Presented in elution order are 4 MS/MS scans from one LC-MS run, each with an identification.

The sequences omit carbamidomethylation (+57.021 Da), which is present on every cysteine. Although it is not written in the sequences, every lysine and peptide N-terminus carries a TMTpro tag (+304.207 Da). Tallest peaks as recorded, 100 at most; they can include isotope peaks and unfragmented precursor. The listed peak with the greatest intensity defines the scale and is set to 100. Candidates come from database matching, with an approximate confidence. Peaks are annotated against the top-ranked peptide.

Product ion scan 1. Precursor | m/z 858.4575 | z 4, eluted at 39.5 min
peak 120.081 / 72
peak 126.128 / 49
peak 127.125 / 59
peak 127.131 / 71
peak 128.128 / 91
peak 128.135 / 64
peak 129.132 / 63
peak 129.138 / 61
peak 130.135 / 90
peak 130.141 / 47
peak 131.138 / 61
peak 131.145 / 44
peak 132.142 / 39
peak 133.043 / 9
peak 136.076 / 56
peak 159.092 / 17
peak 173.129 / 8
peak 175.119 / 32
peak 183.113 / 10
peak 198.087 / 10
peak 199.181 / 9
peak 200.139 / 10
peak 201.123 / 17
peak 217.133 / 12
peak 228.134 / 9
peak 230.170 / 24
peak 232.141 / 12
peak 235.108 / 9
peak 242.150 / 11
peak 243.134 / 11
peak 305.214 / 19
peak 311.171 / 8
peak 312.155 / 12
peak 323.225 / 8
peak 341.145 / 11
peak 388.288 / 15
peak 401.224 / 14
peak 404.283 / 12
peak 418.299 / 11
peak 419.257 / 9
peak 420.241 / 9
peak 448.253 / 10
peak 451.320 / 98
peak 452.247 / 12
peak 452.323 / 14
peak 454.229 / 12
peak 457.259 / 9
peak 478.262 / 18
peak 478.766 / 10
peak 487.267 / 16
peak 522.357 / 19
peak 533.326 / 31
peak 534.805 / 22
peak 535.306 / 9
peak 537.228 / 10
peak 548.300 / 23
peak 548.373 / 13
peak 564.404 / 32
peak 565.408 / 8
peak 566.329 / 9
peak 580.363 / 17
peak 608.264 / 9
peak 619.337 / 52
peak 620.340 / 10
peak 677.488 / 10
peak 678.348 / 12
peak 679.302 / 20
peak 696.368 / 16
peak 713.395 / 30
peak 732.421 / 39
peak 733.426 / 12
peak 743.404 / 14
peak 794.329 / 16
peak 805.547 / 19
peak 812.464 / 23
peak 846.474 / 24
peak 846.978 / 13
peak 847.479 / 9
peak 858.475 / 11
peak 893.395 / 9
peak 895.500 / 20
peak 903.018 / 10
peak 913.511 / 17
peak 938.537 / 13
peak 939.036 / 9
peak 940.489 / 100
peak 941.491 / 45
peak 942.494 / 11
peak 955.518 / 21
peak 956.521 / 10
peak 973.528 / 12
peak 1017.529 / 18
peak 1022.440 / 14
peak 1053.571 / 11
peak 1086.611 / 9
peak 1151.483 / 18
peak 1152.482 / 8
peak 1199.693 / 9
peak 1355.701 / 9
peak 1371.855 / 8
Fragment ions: 175.119 (y1 +R) | 696.368 (y6) | 940.489 (y8 +PF) | 1053.571 (y9 +L) | 1355.701 (y12 +SNT) | 678.348 (y12++) | 419.257 (b1 +N) | 548.300 (b2 +E) | 619.337 (b3 +A) | 732.421 (b4 +I) | 1017.529 (b7 +NGN) | 120.081 (immonium F) | 305.214 (intact tag) | 126.128 (reporter ion) | 127.125 (reporter ion) | 127.131 (reporter ion) | 128.128 (reporter ion) | 128.135 (reporter ion) | 129.132 (reporter ion) | 129.138 (reporter ion) | 130.135 (reporter ion) | 130.141 (reporter ion) | 131.138 (reporter ion) | 131.145 (reporter ion) | 132.142 (reporter ion) | 620.340 (b3 iso1) | 733.426 (b4 iso1) | 941.491 (y8 iso1) | 942.494 (y8 iso2)
Assignment: NEAINGNLQNILSFLESNTLPFSFSSLR picked at isotope +1 (prob. 99%)
Formula: C147[13C]7H242N38[15N]2O48

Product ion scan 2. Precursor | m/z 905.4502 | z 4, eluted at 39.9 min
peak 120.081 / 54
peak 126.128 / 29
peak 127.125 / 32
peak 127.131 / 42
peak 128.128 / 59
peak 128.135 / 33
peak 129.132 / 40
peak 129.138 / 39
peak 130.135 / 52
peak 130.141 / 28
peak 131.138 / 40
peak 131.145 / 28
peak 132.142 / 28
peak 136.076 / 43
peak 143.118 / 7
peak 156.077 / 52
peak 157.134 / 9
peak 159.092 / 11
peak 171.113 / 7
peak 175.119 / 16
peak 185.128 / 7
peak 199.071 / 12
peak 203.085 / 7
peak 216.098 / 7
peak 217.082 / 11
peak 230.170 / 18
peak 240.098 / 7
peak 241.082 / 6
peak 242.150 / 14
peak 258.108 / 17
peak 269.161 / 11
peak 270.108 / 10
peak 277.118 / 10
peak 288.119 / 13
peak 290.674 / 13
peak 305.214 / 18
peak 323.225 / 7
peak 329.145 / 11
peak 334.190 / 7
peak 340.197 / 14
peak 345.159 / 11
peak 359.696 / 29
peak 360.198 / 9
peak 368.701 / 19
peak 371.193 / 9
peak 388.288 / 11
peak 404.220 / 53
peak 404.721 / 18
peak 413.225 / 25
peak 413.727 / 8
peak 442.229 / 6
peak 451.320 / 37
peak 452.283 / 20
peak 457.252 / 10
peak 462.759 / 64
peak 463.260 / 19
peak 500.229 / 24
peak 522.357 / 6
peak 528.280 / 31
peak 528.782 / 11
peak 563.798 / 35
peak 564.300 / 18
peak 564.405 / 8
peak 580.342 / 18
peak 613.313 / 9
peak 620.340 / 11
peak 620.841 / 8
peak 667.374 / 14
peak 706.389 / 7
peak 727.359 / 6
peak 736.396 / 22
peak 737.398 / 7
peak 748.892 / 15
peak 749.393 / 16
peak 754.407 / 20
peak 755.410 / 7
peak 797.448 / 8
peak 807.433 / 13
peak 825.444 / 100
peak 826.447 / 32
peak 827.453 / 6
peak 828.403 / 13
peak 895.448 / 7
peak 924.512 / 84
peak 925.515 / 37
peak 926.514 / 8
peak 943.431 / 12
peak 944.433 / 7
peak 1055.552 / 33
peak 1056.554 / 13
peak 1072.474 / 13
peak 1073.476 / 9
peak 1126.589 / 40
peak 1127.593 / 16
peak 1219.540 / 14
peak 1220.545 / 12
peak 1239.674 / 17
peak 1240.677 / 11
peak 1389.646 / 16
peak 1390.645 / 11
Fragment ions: 156.077 (y1 +H) | 269.161 (y2 +I) | 340.197 (y3 +A) | 500.229 (y4 +C) | 613.313 (y5 +L) | 727.359 (y6 +N) | 828.403 (y7 +T) | 943.431 (y8 +D) | 1072.474 (y9 +E) | 1219.540 (y10 +F) | 1389.646 (y12 +GL) | 452.283 (b1 +F) | 580.342 (b2 +Q) | 667.374 (b3 +S) | 754.407 (b4 +S) | 825.444 (b5 +A) | 924.512 (b6 +V) | 1055.552 (b7 +M) | 1126.589 (b8 +A) | 1239.674 (b9 +L) | 736.396 (b4-H2O) | 807.433 (b5-H2O) | 797.448 (a5) | 143.118 (int(AV-CO)) | 157.134 (int(AL-CO)) | 171.113 (int(AV)) | 185.128 (int(AL)) | 199.071 (int(SE-H2O)) | 203.085 (int(MA)) | 216.098 (int(QS)) | 217.082 (int(SE)) | 240.098 (int(QE-H2O)) | 242.150 (int(LQ)) | 258.108 (int(QE)) | 270.108 (int(EAS-H2O)) | 277.118 (int(FE)) | 288.119 (int(EAS)) | 329.145 (int(QEA)) | 345.159 (int(LCA)) | 371.193 (int(LQE)) | 442.229 (int(ALQE)) | 120.081 (immonium F) | 136.076 (immonium Y) | 305.214 (intact tag) | 126.128 (reporter ion) | 127.125 (reporter ion) | 127.131 (reporter ion) | 128.128 (reporter ion) | 128.135 (reporter ion) | 129.132 (reporter ion) | 129.138 (reporter ion) | 130.135 (reporter ion) | 130.141 (reporter ion) | 131.138 (reporter ion) | 131.145 (reporter ion) | 132.142 (reporter ion) | 737.398 (b4-H2O iso1) | 755.410 (b4 iso1) | 826.447 (b5 iso1) | 827.453 (b5 iso2) | 925.515 (b6 iso1) | 926.514 (b6 iso2) | 944.433 (y8 iso1) | 1056.554 (b7 iso1) | 1073.476 (y9 iso1) | 1127.593 (b8 iso1) | 1220.545 (y10 iso1) | 1240.677 (b9 iso1) | 1390.645 (y12 iso1)
Assignment: FQSSAVMALQEASEAYLVGLFEDTNLCAIH (prob. 99%)
Formula: C154[13C]7H249N37[15N]2O51S2 | Precursor mass error: +0.3 ppm

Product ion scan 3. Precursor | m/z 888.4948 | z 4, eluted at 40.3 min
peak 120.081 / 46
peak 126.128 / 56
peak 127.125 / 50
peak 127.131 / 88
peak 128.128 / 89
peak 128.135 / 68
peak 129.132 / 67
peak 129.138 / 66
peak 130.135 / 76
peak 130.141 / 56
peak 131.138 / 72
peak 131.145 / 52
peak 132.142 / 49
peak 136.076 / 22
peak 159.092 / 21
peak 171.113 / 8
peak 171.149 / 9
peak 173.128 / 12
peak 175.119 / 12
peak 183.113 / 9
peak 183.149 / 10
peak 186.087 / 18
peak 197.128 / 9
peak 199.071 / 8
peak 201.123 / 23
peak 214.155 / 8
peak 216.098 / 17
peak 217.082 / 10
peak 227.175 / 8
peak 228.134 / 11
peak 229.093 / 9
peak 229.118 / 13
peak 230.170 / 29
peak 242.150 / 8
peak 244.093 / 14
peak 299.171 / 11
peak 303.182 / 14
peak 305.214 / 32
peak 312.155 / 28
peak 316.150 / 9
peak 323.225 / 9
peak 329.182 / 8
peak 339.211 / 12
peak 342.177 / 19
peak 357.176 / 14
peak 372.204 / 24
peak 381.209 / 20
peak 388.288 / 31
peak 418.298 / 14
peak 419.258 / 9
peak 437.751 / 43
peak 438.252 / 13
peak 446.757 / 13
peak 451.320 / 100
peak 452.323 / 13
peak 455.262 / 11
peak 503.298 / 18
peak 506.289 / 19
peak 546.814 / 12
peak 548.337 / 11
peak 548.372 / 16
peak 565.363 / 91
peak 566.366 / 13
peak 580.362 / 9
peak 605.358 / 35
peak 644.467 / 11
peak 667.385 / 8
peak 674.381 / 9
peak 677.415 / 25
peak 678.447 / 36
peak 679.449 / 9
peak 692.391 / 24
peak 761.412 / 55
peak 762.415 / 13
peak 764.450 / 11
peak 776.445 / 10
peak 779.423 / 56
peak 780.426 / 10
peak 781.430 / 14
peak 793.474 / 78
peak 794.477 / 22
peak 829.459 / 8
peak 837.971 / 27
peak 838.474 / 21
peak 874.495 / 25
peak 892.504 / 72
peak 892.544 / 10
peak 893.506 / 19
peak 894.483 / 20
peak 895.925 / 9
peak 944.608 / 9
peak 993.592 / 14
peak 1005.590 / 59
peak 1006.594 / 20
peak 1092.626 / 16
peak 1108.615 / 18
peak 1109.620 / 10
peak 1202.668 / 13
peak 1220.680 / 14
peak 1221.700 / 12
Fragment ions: 451.320 (y1 +K) | 565.363 (y2 +N) | 678.447 (y3 +L) | 793.474 (y4 +D) | 892.544 (y5 +V) | 993.592 (y6 +T) | 1108.615 (y7 +D) | 1221.700 (y8 +L) | 419.258 (b1 +N) | 506.289 (b2 +S) | 605.358 (b3 +V) | 692.391 (b4 +S) | 779.423 (b5 +S) | 892.504 (b6 +L) | 1005.590 (b7 +L) | 1092.626 (b8 +S) | 1220.680 (b9 +Q) | 548.337 (y2-NH3) | 776.445 (y4-NH3) | 674.381 (b4-H2O) | 761.412 (b5-H2O) | 874.495 (b6-H2O) | 1202.668 (b9-H2O) | 171.113 (int(LG)) | 173.128 (int(SL-CO)) | 183.113 (int(SL-H2O)) | 186.087 (int(GQ)) | 199.071 (int(DT-H2O)) | 201.123 (int(SL)) | 214.155 (int(QL-CO)) | 216.098 (int(SQ)) | 217.082 (int(DT)) | 227.175 (int(LL)) | 228.134 (int(LN)) | 229.093 (int(NN)) | 229.118 (int(LD)) | 242.150 (int(QL)) | 244.093 (int(DQ)) | 299.171 (int(QLG)) | 316.150 (int(DTV)) | 329.182 (int(LSQ)) | 342.177 (int(LNN)) | 357.176 (int(LDQ)) | 455.262 (int(LNNL)) | 305.214 (intact tag) | 126.128 (reporter ion) | 127.125 (reporter ion) | 127.131 (reporter ion) | 128.128 (reporter ion) | 128.135 (reporter ion) | 129.132 (reporter ion) | 129.138 (reporter ion) | 130.135 (reporter ion) | 130.141 (reporter ion) | 131.138 (reporter ion) | 131.145 (reporter ion) | 132.142 (reporter ion) | 452.323 (y1 iso1) | 566.366 (y2 iso1) | 679.449 (y3 iso1) | 762.415 (b5-H2O iso1) | 780.426 (b5 iso1) | 794.477 (y4 iso1) | 893.506 (b6 iso1) | 1006.594 (b7 iso1) | 1109.620 (y7 iso1)
Assignment: NSVSSLLSQLNNLLDQLGQLDTVDLNK picked at isotope +1 (prob. 98%)
Formula: C141[13C]14H263N37[15N]4O52

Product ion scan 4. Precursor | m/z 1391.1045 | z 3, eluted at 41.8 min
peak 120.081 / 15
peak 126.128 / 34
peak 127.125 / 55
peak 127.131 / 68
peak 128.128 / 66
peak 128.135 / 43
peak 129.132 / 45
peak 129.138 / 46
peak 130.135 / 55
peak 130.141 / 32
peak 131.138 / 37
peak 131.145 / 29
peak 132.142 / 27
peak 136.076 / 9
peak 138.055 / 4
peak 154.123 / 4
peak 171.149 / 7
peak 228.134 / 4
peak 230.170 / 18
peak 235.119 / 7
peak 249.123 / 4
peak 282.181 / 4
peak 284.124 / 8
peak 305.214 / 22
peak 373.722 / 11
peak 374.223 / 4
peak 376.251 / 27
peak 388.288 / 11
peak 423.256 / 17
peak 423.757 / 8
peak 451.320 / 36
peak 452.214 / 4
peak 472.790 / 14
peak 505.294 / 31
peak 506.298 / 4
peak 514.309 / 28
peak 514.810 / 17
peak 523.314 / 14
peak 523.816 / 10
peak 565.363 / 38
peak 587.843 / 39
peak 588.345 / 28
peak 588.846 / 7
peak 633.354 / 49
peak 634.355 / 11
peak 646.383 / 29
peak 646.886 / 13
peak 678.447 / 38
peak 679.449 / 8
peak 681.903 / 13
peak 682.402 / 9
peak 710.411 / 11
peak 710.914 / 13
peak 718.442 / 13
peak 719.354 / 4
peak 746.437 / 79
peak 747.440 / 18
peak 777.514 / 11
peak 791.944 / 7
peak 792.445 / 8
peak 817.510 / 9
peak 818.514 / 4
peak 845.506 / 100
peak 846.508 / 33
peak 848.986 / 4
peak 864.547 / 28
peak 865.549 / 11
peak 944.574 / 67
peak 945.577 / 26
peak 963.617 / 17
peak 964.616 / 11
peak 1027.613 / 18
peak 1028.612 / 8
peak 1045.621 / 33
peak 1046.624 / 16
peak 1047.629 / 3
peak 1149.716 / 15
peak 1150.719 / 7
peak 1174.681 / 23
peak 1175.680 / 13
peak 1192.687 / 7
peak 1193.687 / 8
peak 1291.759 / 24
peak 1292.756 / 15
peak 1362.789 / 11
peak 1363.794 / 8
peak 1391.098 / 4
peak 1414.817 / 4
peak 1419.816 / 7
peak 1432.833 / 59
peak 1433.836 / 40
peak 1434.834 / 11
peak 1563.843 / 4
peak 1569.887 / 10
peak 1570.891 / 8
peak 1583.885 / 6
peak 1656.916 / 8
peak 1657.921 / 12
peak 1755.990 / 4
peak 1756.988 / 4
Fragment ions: 451.320 (y1 +K) | 565.363 (y2 +N) | 678.447 (y3 +L) | 777.514 (y4 +V) | 864.547 (y5 +S) | 963.617 (y6 +V) | 1149.716 (y8 +SV) | 1432.833 (y11 +PAD) | 1569.887 (y12 +H) | 1656.916 (y13 +S) | 1755.990 (y14 +V) | 376.251 (b1 +A) | 505.294 (b2 +E) | 633.354 (b3 +Q) | 746.437 (b4 +L) | 845.506 (b5 +V) | 944.574 (b6 +V) | 1045.621 (b7 +T) | 1192.687 (b8 +F) | 1291.759 (b9 +V) | 1362.789 (b10 +A) | 1419.816 (b11 +G) | 1414.817 (y11-H2O) | 1027.613 (b7-H2O) | 1174.681 (b8-H2O) | 718.442 (a4) | 817.510 (a5) | 228.134 (int(LN)) | 235.119 (int(HP)) | 249.123 (int(TF)) | 284.124 (int(PAD)) | 120.081 (immonium F) | 136.076 (immonium Y) | 305.214 (intact tag) | 126.128 (reporter ion) | 127.125 (reporter ion) | 127.131 (reporter ion) | 128.128 (reporter ion) | 128.135 (reporter ion) | 129.132 (reporter ion) | 129.138 (reporter ion) | 130.135 (reporter ion) | 130.141 (reporter ion) | 131.138 (reporter ion) | 131.145 (reporter ion) | 132.142 (reporter ion) | 506.298 (b2 iso1) | 634.355 (b3 iso1) | 679.449 (y3 iso1) | 747.440 (b4 iso1) | 818.514 (a5 iso1) | 846.508 (b5 iso1) | 865.549 (y5 iso1) | 945.577 (b6 iso1) | 964.616 (y6 iso1) | 1028.612 (b7-H2O iso1) | 1046.624 (b7 iso1) | 1047.629 (b7 iso2) | 1150.719 (y8 iso1) | 1175.680 (b8-H2O iso1) | 1193.687 (b8 iso1) | 1292.756 (b9 iso1) | 1363.794 (b10 iso1) | 1433.836 (y11 iso1) | 1434.834 (y11 iso2) | 1570.891 (y12 iso1) | 1657.921 (y13 iso1) | 1756.988 (y14 iso1)
Assignment: AEQLVVTFVAGYIAGVFCAIVSHPADSVVSVLNK picked at isotope +2 (prob. 99%)
Formula: C179[13C]14H308N42[15N]4O53S

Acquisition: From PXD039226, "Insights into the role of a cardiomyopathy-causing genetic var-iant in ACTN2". The origin of the sample is Mus musculus. Sample details: strain: C57BL/6J; material: embryonic heart ventricle; time: embryonic day 15.5; multiplexed genotypes: wild type and homozygous Actn2 p.Met228Thr (6 each). Proteins were proteolysed with trypsin. Instrument | Q Exactive HF.